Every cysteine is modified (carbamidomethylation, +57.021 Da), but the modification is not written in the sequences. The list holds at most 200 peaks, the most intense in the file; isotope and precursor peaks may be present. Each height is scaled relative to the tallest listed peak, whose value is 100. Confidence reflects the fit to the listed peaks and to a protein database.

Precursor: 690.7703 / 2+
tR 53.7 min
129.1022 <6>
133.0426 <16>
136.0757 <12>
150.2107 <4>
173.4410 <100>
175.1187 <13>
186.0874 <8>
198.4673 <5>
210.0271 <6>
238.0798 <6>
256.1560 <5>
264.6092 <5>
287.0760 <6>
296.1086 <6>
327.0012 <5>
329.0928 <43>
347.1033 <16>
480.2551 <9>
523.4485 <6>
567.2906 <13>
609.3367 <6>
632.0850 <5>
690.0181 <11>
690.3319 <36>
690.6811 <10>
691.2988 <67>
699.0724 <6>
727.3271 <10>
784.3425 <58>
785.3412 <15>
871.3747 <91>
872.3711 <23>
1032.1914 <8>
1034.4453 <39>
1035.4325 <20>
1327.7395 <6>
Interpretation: EGCYSGCSSAFR (very high, 99%)
Elemental formula: C55H81N17O21S2; Backbone bonds with an ion: 7 of 11; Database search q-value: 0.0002; Protein's organism: Mus musculus; Measured neutral mass: 1379.526 Da; Order not fixed by the main ion series: E1-C3, S9-F11
Annotated peaks:
  133.0426 immonium C(cam)
  136.0757 immonium Y
  175.1187 y(1)
  329.0928 b(3)-H2O
  347.1033 b(3)
  480.2551 y(4)
  567.2906 y(5)
  727.3271 y(6)
  784.3425 y(7)
  785.3412 y(7) isotope
  871.3747 y(8)
  872.3711 y(8) isotope
  1034.4453 y(9)

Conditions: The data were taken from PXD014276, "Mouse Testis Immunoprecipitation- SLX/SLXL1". The sample comes from Mus musculus. Sample conditions: material: testis lysate; treatment: SLX/SLXL1 antibody immunoprecipitation. Digest: trypsin. Ion dissociation was performed by HCD.